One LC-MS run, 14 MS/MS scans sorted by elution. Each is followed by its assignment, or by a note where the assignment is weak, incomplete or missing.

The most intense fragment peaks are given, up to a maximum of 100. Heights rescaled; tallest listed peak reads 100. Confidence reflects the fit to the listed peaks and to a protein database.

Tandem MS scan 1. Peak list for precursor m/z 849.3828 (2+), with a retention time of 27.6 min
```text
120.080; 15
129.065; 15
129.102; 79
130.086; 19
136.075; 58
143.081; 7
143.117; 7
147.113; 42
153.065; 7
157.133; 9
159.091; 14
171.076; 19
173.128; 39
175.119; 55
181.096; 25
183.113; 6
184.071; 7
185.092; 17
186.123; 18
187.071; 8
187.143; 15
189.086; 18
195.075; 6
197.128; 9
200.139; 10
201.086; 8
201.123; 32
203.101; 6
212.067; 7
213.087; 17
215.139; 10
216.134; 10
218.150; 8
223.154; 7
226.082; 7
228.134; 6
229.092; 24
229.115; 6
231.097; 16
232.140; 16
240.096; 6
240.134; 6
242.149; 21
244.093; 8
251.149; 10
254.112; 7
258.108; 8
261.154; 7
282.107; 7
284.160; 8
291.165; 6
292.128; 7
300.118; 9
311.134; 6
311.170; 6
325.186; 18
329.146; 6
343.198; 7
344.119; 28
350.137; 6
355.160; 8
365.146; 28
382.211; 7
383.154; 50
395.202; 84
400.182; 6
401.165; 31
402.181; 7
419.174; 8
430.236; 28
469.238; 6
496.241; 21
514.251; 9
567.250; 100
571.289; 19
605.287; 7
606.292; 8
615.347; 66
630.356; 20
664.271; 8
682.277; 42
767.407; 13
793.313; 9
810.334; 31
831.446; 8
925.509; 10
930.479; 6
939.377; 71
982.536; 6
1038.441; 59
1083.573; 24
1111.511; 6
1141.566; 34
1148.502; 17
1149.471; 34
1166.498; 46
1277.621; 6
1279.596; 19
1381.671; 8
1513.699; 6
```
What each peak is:
175.119 → y1
232.140 → y2
395.202 → y3
567.250 → y5
682.277 → y6
810.334 → y7
939.377 → y8
1038.441 → y9
1166.498 → y10
1279.596 → y11
231.097 → b2
419.174 → b4
664.271 → y6-H2O
793.313 → y7-NH3
1148.502 → y10-H2O
1149.471 → y10-NH3
213.087 → b2-H2O
300.118 → b3-H2O
401.165 → b4-H2O
514.251 → b5-H2O
203.101 → a2
325.186 → int. TLQ-H2O
343.198 → int. TLQ
136.075 → imm(Y)
Possible sequences:
  ETSTLQVEQN[Deamidated]GDYGR, probability 99%

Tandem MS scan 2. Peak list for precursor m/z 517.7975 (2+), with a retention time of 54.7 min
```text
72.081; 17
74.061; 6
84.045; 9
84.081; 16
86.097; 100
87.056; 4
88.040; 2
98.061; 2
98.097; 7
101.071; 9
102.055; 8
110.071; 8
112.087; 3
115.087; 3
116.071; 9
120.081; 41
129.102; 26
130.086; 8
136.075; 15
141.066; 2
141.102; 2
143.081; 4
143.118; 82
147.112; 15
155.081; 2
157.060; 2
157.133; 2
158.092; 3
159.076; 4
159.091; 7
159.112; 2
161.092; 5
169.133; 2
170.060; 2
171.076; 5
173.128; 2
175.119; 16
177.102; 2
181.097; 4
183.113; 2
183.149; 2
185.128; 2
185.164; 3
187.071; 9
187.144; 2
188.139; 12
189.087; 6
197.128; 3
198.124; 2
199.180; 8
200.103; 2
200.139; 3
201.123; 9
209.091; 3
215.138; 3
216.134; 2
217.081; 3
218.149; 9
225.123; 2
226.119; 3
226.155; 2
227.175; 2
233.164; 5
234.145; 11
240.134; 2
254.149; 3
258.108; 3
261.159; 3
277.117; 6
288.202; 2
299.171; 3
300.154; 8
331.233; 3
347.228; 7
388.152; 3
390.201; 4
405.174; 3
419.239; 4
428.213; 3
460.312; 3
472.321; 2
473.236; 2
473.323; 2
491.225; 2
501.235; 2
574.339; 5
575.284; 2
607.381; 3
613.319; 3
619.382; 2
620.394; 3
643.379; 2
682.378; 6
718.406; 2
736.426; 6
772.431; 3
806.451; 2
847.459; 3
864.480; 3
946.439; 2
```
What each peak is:
147.112 → y1
234.145 → y2
347.228 → y3
460.312 → y4
607.381 → y5
736.426 → y6
864.480 → y7
299.171 → b2
428.213 → b3
575.284 → b4
129.102 → y1-H2O
130.086 → y1-NH3
216.134 → y2-H2O
718.406 → y6-H2O
847.459 → y7-NH3
143.118 → a1
173.128 → int. LS-CO
183.113 → int. LS-H2O
199.180 → int. LL-CO
201.123 → int. LS
227.175 → int. LL
233.164 → int. FL-CO
258.108 → int. QE
261.159 → int. FL
277.117 → int. EF
390.201 → int. EFL
405.174 → int. QEF
84.045 → imm(E-H2O)
84.081 → imm(K-NH3)
86.097 → imm(L/I)
101.071 → imm(Q)
102.055 → imm(E)
120.081 → imm(F)
Possible sequences:
  [Carbamidomethyl]-LQEFLLSK, probability 75%
  none of these, probability 25%

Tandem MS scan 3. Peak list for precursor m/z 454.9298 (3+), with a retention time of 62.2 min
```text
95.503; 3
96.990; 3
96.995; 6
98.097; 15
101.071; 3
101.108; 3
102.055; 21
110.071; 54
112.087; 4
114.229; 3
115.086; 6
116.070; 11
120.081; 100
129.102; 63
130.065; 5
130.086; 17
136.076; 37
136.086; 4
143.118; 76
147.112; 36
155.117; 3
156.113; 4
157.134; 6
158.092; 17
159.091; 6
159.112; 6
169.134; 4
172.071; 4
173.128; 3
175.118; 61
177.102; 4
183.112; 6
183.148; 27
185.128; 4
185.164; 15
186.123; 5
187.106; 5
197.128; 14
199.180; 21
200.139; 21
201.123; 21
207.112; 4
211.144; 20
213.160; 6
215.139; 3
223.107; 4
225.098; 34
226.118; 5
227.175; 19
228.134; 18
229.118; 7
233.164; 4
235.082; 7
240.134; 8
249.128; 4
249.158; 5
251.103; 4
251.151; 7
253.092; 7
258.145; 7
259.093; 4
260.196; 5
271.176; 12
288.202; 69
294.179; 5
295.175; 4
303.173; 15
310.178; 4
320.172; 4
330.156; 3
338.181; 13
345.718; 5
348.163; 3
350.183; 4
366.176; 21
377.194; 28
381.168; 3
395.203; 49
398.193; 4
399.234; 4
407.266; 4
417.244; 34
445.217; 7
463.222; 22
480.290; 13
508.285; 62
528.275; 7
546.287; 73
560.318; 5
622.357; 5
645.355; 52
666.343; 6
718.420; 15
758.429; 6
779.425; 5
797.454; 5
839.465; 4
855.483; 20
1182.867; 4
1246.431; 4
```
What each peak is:
175.118 → y1
288.202 → y2
417.244 → y3
546.287 → y4
645.355 → y5
855.483 → y7
258.145 → b2
395.203 → b3
508.285 → b4
303.173 → b5^2+
718.420 → b6
158.092 → y1-NH3
271.176 → y2-NH3
399.234 → y3-H2O
528.275 → y4-H2O
240.134 → b2-H2O
377.194 → b3-H2O
143.118 → a1
480.290 → a4
183.148 → int. LP-CO
185.164 → int. LV-CO
201.123 → int. VE-CO
211.144 → int. LP
213.160 → int. LV
225.098 → int. SH
229.118 → int. VE
251.151 → int. HL
259.093 → int. EE
320.172 → int. SHL-H2O
338.181 → int. SHL
102.055 → imm(E)
110.071 → imm(H)
112.087 → imm(R-NH3)
Possible sequences:
  [Carbamidomethyl]-ISHLPLVEELR, probability 70%
  none of these, probability 30%

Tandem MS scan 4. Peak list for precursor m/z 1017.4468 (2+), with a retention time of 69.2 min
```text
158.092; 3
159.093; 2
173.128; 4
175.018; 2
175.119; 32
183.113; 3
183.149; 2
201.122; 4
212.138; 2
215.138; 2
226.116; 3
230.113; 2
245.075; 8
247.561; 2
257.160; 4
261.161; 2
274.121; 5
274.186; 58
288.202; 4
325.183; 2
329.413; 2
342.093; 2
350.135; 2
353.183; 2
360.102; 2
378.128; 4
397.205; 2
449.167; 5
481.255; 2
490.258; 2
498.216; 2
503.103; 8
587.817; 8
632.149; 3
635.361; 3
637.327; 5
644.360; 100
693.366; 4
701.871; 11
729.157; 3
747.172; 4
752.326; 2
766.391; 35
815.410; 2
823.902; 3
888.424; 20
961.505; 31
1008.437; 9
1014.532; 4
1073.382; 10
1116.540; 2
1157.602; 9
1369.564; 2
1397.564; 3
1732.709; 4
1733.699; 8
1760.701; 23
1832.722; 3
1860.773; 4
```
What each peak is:
175.119 → y1
274.186 → y2
490.258 → y4
637.327 → y5
961.505 → y8
481.255 → y8^2+
587.817 → y10^2+
644.360 → y11^2+
701.871 → y12^2+
766.391 → y13^2+
823.902 → y14^2+
888.424 → y15^2+
503.103 → b4
632.149 → b5
747.172 → b6
1073.382 → b9
1397.564 → b12
1760.701 → b15
158.092 → y1-NH3
257.160 → y2-NH3
1157.602 → y10-NH3
635.361 → y11-H2O^2+
693.366 → y12-NH3^2+
729.157 → b6-H2O
1369.564 → a12
1732.709 → a15
1008.437 → prec-H2O^2+
226.116 → int. PQ
245.075 → int. DE
325.183 → int. PQV
342.093 → int. DED-H2O
360.102 → int. DED
1733.699 → a15 isotope
Possible sequences:
  C[Pyro-carbamidomethyl]DEDEDIGRPQVFSEVR, probability 75%
  none of these, probability 25%

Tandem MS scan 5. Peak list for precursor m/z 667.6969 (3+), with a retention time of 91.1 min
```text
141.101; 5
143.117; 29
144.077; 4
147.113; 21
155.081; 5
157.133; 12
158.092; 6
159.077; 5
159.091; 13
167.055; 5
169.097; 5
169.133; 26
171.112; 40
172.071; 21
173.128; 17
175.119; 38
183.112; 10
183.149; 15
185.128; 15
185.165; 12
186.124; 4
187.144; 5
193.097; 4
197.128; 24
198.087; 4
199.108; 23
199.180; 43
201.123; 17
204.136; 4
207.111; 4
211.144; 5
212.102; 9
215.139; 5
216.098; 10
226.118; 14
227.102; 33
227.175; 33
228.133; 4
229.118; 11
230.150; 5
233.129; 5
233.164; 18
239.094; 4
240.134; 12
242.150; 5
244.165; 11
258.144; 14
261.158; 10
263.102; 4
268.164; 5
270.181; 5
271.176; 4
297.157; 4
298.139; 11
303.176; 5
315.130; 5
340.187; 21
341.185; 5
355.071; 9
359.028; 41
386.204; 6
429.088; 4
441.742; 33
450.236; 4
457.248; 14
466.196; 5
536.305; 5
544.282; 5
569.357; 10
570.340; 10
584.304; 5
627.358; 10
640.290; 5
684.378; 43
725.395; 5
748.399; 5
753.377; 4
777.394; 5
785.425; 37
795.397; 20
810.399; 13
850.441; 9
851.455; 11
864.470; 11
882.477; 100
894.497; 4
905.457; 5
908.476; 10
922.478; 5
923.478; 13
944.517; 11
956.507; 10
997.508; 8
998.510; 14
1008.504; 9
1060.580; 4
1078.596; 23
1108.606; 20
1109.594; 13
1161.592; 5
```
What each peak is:
175.119 → y1
303.176 → y3
570.340 → y6
627.358 → y7
684.378 → y8
785.425 → y9
882.477 → y10
441.742 → y10^2+
1078.596 → y12
171.112 → b2
270.181 → b3
584.304 → b7
810.399 → b9
923.478 → b10
158.092 → y1-NH3
864.470 → y10-H2O
1060.580 → y12-H2O
143.117 → a2
198.087 → int. TGG-H2O
212.102 → int. GGP
216.098 → int. TGG
226.118 → int. GPA
228.133 → int. AVG
240.134 → int. AAP
268.164 → int. PAV
297.157 → int. GAAP
298.139 → int. APE
315.130 → int. N[Deamidated]GAA
340.187 → int. PEL
536.305 → int. PELPV
Possible sequences:
  GIVN[Deamidated]GAAPELPVPTGGPAVGAR, probability 95%

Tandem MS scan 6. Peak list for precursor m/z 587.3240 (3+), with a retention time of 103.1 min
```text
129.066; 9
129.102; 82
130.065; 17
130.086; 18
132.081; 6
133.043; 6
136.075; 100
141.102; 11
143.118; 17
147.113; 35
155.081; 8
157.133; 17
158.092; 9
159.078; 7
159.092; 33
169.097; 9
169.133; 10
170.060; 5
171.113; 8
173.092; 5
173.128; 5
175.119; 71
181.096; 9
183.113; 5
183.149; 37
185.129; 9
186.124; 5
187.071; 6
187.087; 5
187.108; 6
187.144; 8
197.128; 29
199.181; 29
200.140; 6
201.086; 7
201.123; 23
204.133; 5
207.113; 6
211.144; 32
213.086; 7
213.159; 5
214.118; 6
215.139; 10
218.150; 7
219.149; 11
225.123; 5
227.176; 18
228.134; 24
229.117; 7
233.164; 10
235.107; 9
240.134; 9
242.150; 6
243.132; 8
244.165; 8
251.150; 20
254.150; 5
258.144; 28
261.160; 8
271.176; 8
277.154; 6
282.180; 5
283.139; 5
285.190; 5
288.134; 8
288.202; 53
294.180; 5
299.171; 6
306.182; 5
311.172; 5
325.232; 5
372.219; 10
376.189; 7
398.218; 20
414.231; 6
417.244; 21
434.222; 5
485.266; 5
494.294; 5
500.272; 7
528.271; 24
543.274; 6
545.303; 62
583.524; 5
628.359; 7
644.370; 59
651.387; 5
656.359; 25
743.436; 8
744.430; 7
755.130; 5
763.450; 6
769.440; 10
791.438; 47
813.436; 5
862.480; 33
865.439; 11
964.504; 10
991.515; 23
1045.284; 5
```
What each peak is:
175.119 → y1
288.202 → y2
417.244 → y3
545.303 → y4
644.370 → y5
791.438 → y6
862.480 → y7
991.515 → y8
285.190 → b2
414.231 → b3
543.274 → b4
656.359 → b5
769.440 → b6
485.266 → b8^2+
158.092 → y1-NH3
271.176 → y2-NH3
528.271 → y4-NH3
129.102 → a1
500.272 → int. KEEI
Possible sequences:
  [Carbamidomethyl]-VKEEIIEAFVQELR, probability 70%
  none of these, probability 30%

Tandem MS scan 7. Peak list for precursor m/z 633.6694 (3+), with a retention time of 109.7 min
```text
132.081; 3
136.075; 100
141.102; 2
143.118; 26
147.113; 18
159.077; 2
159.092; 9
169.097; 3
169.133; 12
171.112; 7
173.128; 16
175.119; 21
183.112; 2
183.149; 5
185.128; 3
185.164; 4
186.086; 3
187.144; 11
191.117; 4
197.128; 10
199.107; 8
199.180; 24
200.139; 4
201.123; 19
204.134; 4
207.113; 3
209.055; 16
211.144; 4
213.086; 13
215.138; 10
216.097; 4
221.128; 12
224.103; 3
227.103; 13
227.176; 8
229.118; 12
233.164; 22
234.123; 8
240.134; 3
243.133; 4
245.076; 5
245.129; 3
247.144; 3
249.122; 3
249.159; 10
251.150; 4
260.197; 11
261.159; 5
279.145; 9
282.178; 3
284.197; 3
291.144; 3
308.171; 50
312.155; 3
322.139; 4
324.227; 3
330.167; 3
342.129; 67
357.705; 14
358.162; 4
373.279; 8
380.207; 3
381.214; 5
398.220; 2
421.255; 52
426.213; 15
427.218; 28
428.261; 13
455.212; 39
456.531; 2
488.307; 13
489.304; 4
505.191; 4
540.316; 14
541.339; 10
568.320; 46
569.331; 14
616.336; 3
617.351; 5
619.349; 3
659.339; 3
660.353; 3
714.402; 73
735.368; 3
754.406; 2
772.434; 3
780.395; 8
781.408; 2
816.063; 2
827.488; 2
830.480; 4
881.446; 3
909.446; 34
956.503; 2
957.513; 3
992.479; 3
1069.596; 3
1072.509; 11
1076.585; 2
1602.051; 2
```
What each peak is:
147.113 → y1
260.197 → y2
373.279 → y3
187.144 → y3^2+
488.307 → y4
617.351 → y5
714.402 → y6
357.705 → y6^2+
827.488 → y7
171.112 → b1
308.171 → b2
421.255 → b3
568.320 → b4
780.395 → b6
909.446 → b7
1072.509 → b8
143.118 → a1
881.446 → a7
183.149 → int. IP-CO
199.107 → int. PE-CO
199.180 → int. IL-CO
201.123 → int. DI-CO
211.144 → int. IP
213.086 → int. PD
227.103 → int. PE
227.176 → int. IL
229.118 → int. DI
233.164 → int. LF-CO
245.076 → int. DE
245.129 → int. FP
251.150 → int. HL
261.159 → int. LF
342.129 → int. PDE
358.162 → int. EDI
398.220 → int. HLF
455.212 → int. IPED
505.191 → int. PDEY
136.075 → imm(Y)
Possible sequences:
  [Carbamidomethyl]-LHLFPDEYIPEDILK, probability 85%
  none of these, probability 15%

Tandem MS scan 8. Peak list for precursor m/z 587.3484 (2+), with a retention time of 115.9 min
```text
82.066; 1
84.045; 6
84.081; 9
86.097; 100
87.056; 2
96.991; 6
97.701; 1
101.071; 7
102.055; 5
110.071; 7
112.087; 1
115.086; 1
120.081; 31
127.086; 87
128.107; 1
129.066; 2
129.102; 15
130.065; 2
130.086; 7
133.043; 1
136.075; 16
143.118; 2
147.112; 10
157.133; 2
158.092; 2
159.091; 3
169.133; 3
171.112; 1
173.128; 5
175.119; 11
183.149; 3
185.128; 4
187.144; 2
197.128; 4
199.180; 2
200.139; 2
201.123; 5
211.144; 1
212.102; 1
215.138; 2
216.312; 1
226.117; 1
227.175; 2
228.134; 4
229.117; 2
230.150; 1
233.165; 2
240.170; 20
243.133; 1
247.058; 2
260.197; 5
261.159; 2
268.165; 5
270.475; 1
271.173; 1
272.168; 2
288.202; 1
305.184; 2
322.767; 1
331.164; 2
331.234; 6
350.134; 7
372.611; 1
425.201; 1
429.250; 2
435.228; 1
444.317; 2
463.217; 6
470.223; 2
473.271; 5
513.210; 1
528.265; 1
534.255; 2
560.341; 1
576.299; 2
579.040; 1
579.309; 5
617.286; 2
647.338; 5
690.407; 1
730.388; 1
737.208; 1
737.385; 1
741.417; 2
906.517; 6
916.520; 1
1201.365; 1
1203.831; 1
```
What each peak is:
147.112 → y1
260.197 → y2
331.234 → y3
444.317 → y4
906.517 → y8
268.165 → b2
470.223 → b4
617.286 → b5
129.102 → y1-H2O
130.086 → y1-NH3
127.086 → a1
240.170 → a2
157.133 → int. LA-CO
173.128 → int. LS-CO
185.128 → int. LA
199.180 → int. IL-CO
201.123 → int. LS
227.175 → int. IL
233.165 → int. FI-CO
261.159 → int. FI
350.134 → int. SDF
463.217 → int. LSDF
84.081 → imm(K-NH3)
86.097 → imm(L/I)
120.081 → imm(F)
Possible sequences:
  [Carbamidomethyl]-PLSDFILALK, probability 75%
  none of these, probability 25%

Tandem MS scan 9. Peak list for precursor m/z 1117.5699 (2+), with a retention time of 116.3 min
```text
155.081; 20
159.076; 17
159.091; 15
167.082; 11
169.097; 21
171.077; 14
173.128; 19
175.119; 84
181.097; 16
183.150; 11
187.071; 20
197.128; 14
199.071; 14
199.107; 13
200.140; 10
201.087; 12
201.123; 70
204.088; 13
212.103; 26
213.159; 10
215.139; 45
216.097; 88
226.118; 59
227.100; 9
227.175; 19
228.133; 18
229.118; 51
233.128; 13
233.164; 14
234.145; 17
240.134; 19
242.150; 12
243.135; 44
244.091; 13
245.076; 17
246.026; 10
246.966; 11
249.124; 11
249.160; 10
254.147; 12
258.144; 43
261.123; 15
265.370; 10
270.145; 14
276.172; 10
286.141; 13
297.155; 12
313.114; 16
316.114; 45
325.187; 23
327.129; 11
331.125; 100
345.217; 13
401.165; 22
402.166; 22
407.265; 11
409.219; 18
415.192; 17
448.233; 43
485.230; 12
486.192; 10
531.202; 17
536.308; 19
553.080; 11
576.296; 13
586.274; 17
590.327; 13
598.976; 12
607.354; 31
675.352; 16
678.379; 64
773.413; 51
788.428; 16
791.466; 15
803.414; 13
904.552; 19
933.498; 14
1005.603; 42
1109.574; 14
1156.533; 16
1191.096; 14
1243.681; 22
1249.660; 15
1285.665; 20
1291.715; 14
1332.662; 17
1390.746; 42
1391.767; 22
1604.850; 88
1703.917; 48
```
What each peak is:
175.119 → y1
448.233 → y3
576.296 → y4
675.352 → y5
1243.681 → y10
1390.746 → y11
229.118 → b2
586.274 → b5
201.123 → a2
Possible sequences:
  DILDEEKFNVELIVQC[Carbamidomethyl]IR at M+1, probability 80%
  none of these, probability 20%

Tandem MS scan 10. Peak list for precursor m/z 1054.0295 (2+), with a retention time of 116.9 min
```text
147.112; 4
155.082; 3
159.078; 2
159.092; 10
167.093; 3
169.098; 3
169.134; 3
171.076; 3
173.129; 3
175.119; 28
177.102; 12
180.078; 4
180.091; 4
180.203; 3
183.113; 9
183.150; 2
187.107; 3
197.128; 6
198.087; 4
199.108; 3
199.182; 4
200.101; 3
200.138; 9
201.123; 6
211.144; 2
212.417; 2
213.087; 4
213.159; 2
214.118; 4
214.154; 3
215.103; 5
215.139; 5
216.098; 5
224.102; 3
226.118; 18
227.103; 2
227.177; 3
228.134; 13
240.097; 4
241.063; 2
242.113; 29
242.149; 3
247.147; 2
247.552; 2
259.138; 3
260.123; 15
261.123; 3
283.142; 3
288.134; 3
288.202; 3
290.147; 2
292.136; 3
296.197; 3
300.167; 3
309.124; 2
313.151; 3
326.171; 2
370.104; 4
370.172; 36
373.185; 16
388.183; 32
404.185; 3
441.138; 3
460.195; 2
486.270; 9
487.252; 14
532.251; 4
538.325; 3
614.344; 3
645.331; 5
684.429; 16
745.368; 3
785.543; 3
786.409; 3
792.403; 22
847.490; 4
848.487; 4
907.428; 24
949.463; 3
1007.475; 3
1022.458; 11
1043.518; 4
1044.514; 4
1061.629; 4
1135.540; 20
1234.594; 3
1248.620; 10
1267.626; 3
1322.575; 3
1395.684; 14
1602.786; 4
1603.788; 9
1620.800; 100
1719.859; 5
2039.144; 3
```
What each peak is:
175.119 → y1
290.147 → y2
404.185 → y3
532.251 → y4
645.331 → y5
792.403 → y6
907.428 → y7
1022.458 → y8
1135.540 → y9
1248.620 → y10
1395.684 → y11
1620.800 → y13
1719.859 → y14
159.078 → b1
260.123 → b2
388.183 → b3
487.252 → b4
1602.786 → y13-H2O
1603.788 → y13-NH3
242.113 → b2-H2O
370.172 → b3-H2O
169.134 → int. VP-CO
197.128 → int. VP
199.182 → int. IL-CO
200.138 → int. QV-CO
214.154 → int. IQ-CO
226.118 → int. PQ
227.177 → int. IL
228.134 → int. QV
242.149 → int. IQ
373.185 → int. PQF
486.270 → int. PQFI
Possible sequences:
  [Carbamidomethyl]-TTQVPQFILDDFIQNDR, probability 90%

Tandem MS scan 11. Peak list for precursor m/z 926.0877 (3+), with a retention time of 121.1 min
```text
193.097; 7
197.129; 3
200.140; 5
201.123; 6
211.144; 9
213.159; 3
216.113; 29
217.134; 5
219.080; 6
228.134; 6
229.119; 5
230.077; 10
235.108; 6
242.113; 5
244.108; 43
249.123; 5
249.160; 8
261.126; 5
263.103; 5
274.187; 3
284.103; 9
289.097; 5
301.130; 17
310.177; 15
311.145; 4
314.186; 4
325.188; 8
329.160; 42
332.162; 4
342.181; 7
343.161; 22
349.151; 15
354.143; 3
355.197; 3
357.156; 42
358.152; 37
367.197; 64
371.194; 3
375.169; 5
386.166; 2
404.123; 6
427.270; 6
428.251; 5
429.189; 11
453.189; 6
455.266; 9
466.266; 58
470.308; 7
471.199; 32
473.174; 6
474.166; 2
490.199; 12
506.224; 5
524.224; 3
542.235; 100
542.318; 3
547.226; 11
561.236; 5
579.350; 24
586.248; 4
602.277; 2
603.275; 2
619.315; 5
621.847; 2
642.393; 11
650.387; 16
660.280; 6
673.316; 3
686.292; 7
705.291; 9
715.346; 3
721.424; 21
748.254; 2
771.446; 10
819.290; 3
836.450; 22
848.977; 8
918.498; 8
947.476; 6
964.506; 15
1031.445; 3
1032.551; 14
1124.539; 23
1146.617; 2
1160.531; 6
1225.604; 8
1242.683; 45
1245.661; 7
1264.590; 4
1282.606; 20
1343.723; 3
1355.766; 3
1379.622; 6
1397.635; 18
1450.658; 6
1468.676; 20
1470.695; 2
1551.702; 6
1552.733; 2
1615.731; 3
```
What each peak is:
310.177 → y2
367.197 → y3
466.266 → y4
579.350 → y5
650.387 → y6
721.424 → y7
836.450 → y8
964.506 → y9
1124.539 → y10
1282.606 → y12
1397.635 → y13
1468.676 → y14
358.152 → b3
947.476 → y9-NH3
1264.590 → y12-H2O
1450.658 → y14-H2O
1551.702 → y15-CH4SO
332.162 → int. LM[Oxidation]A
343.161 → int. IDN
349.151 → int. NAY
371.194 → int. DAAI
375.169 → int. NLM[Oxidation]
386.166 → int. QDAA
404.123 → int. C[Carbamidomethyl]QD
429.189 → int. GWNA
490.199 → int. DNLM[Oxidation]
506.224 → int. YIDN
Possible sequences:
  [Carbamyl]-AGWNAYIDNLM[Oxidation]ADGTC[Carbamidomethyl]QDAAIVGYK, probability 80%
  none of these, probability 20%

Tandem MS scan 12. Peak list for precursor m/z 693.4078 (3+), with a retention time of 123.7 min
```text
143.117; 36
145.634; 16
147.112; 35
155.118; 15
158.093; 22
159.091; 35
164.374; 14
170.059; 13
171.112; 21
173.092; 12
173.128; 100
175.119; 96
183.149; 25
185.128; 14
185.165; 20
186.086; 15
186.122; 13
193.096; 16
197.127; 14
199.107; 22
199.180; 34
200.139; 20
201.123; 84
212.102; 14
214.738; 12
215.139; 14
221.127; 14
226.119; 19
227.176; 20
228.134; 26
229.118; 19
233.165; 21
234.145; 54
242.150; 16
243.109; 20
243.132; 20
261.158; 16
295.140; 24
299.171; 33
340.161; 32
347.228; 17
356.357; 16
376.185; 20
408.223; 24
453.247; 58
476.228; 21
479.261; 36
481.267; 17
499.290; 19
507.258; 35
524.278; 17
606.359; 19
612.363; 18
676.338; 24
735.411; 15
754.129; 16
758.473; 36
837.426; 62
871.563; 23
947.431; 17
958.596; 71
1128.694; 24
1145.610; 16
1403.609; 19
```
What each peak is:
147.112 → y1
234.145 → y2
347.228 → y3
758.473 → y7
871.563 → y8
958.596 → y9
1128.694 → y11
212.102 → b2
340.161 → b3
453.247 → b4
524.278 → b5
837.426 → b8
507.258 → b5-NH3
299.171 → int. LAN
Possible sequences:
  [Carbamidomethyl]-GPQLAAQNLGISLANLLLSK, probability 70%
  none of these, probability 30%

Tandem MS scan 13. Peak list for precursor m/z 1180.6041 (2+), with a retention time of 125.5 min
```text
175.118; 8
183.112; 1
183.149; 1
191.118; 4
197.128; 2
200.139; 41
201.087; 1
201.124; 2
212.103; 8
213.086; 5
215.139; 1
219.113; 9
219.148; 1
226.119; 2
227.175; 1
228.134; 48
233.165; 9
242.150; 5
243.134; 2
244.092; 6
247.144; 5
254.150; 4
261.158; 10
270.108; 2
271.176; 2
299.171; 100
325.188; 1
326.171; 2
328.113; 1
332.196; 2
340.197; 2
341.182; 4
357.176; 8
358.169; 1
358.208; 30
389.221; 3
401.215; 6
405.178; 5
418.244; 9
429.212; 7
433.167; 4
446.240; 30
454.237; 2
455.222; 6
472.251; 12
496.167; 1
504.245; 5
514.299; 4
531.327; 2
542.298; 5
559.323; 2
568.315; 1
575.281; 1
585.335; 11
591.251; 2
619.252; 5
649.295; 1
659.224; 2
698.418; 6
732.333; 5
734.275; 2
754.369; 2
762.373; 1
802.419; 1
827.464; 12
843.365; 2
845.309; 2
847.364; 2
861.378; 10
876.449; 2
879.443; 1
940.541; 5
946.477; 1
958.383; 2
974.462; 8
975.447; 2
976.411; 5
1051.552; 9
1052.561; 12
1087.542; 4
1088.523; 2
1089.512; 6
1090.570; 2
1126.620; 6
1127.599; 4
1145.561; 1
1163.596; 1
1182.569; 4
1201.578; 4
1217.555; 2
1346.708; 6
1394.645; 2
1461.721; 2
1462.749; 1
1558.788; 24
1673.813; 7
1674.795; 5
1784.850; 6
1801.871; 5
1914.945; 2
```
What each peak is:
261.158 → y2
358.208 → y3
472.251 → y4
585.335 → y5
698.418 → y6
827.464 → y7
940.541 → y8
1126.620 → y9
1346.708 → y11
1558.788 → y13
1673.813 → y14
1801.871 → y15
1914.945 → y16
228.134 → b2
299.171 → b3
446.240 → b4
559.323 → b5
340.197 → y3-H2O
341.182 → y3-NH3
454.237 → y4-H2O
455.222 → y4-NH3
1784.850 → y15-NH3
1217.555 → b11-NH3
200.139 → a2
271.176 → a3
418.244 → a4
531.327 → a5
191.118 → int. AF-CO
212.103 → int. NP
213.086 → int. DP
215.139 → int. IE-CO
219.113 → int. AF
227.175 → int. IL
242.150 → int. IQ
243.134 → int. IE
244.092 → int. QD
270.108 → int. PDG
325.188 → int. LNP
328.113 → int. DPD
332.196 → int. LAF
357.176 → int. IQD
389.221 → int. FIQ
429.212 → int. WIE
504.245 → int. FIQD
542.298 → int. WIEI
619.252 → int. PDGYW
732.333 → int. PDGYWI
Possible sequences:
  [Carbamidomethyl]-GLAFIQDPDGYWIEILNPNK, probability 70%
  none of these, probability 30%

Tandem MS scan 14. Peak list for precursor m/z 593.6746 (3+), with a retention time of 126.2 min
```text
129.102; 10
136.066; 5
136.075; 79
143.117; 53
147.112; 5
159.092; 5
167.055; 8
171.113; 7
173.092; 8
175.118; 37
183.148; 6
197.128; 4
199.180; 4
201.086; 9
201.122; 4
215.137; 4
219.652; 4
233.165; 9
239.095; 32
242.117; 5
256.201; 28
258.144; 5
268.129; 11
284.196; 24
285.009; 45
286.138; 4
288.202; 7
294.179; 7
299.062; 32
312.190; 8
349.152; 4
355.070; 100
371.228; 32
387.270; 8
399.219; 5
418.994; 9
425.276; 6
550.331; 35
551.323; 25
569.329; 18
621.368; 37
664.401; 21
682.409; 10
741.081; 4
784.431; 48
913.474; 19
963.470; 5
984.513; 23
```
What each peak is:
175.118 → y1
288.202 → y2
387.270 → y3
550.331 → y4
621.368 → y5
784.431 → y6
913.474 → y7
984.513 → y8
171.113 → b1
284.196 → b2
371.228 → b3
569.329 → b5
682.409 → b6
664.401 → b6-H2O
143.117 → a1
256.201 → a2
173.092 → int. AE-CO
197.128 → int. TL-H2O
201.086 → int. AE
201.122 → int. IS
215.137 → int. TL
268.129 → int. SPT-H2O
286.138 → int. SPT
294.179 → int. PTL-H2O
312.190 → int. PTL
425.276 → int. PTLL
136.075 → imm(Y)
Possible sequences:
  [Carbamidomethyl]-IISPTLLAEYAYVLR, probability 90%

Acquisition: The biological material was derived from Homo sapiens. Experimental condition: strain: UM-UC-3; material: cultured cells; genotype: HDAC5 overexpression (lentiviral); health: urothelial carcinoma; medium: DMEM GlutaMAX with 10% fetal calf serum. Enzymatic digestion was performed using trypsin. The fragmentation method was HCD, and the measurements were made on Q Exactive.